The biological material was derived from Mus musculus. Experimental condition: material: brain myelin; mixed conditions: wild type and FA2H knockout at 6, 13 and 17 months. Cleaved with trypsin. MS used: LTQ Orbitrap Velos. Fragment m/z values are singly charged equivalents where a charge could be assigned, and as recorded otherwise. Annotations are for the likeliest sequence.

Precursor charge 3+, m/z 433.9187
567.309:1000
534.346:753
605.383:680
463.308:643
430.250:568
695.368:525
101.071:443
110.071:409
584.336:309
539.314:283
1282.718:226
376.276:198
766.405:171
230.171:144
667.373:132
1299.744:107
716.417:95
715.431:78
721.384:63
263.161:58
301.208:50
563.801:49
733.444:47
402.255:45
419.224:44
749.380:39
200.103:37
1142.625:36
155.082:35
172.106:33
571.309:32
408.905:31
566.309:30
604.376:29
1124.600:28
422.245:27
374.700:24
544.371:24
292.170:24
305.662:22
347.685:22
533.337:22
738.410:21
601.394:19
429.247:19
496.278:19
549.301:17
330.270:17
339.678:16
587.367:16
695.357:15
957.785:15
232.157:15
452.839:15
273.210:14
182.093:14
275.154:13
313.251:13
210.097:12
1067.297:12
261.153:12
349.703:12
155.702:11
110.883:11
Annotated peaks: 376.28 -> y1, 463.31 -> y2, 232.16 -> y2 2+, 534.35 -> y3, 605.38 -> y4, 733.44 -> y5, 301.21 -> b1, 430.25 -> b2, 567.31 -> b3, 695.37 -> b4, 766.41 -> b5, 419.22 -> b6 2+, 587.37 -> y4-H2O, 715.43 -> y5-H2O, 716.42 -> y5-NH3, 549.30 -> b3-H2O, 275.15 -> b3-H2O 2+, 339.68 -> b4-NH3 2+, 749.38 -> b5-NH3, 374.70 -> b5-H2O 2+, 273.21 -> a1, 402.26 -> a2, 539.31 -> a3, 667.37 -> a4, 738.41 -> a5, 1299.74 -> parent, 200.10 -> internal QA, 101.07 -> Q immonium, 110.07 -> H immonium, 230.17 -> intact tag
Putative IDs: {"[TMT6plex]-AEHQAASK[TMT6plex]": "near certain, 99%"}
Elemental formula: C50[13C]8H96N14[15N]2O17 | Calculated monoisotopic mass: 1298.7348 Da | Intensity explained: 83% | Cleavages seen: 7 of 7 | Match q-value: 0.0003 | Taxon: Mus musculus